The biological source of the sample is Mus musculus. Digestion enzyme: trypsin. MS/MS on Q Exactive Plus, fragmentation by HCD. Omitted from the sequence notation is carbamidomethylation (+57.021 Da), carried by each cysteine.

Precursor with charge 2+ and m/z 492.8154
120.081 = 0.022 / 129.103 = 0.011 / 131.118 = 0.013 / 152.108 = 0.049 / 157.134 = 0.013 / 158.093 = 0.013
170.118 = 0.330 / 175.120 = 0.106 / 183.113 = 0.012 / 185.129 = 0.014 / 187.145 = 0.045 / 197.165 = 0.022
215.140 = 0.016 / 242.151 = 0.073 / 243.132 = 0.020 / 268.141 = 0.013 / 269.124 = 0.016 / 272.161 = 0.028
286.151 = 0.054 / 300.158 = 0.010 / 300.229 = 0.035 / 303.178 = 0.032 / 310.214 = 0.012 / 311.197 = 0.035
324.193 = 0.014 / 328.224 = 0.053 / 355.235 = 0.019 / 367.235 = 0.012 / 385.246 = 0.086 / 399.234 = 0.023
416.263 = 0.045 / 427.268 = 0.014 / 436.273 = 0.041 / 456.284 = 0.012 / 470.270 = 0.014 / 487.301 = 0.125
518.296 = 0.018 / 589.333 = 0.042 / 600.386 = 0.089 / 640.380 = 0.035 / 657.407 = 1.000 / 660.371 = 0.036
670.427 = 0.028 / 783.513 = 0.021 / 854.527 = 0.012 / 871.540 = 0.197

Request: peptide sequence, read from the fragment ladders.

The precursor sits at m/z 492.8154 with charge 2+, so the neutral mass is 983.616 Da.

y ladder, read from the C-terminal end, beginning with water plus a proton (19.018):
y1 175.120: +156.102 = R
y2 303.178: +128.058 = Q
y3 416.263: +113.085 = L/I
y4 487.301: +71.038 = A
y5 600.386: +113.085 = L/I
y6 657.407: +57.021 = G
y ion 871.540: +214.133 = a gap that could be L/I + T
From: last y ion; to: whole peptide (MH+); difference: 113.08 = L/I

b series, N-terminal residue first, counted from a proton (1.007):
b ion 328.224: +327.217 = a gap, not read here
b ion 385.246: +57.022 = G

The steps fix L[214.133]GLALQR, where a mass stands for residues that they leave open. Each L may be isoleucine.

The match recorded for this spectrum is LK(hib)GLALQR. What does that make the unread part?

The gap of 214.133 is K(hib), calculated 214.132.
Total: 983.613 Da calculated, 983.616 Da from the precursor.

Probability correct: 90%
Peaks accounted for: 157.13 int(LA-CO), 158.09 y1-NH3+, 175.12 y1+, 185.13 int(LA), 242.15 int(LQ), 272.16 int(K(hib)G), 286.15 y2-NH3+, 300.23 a2+, 303.18 y2+, 310.21 b2-H2O+, 311.20 b2-NH3+, 328.22 b2+, 355.24 int(GLAL), 367.24 b3-H2O+, 385.25 b3+, 399.23 y3-NH3+, 416.26 y3+, 436.27 y7++, 456.28 int(K(hib)GLA), 470.27 y4-NH3+, 487.30 y4+, 600.39 y5+, 640.38 y6-NH3+, 657.41 y6+, 871.54 y7+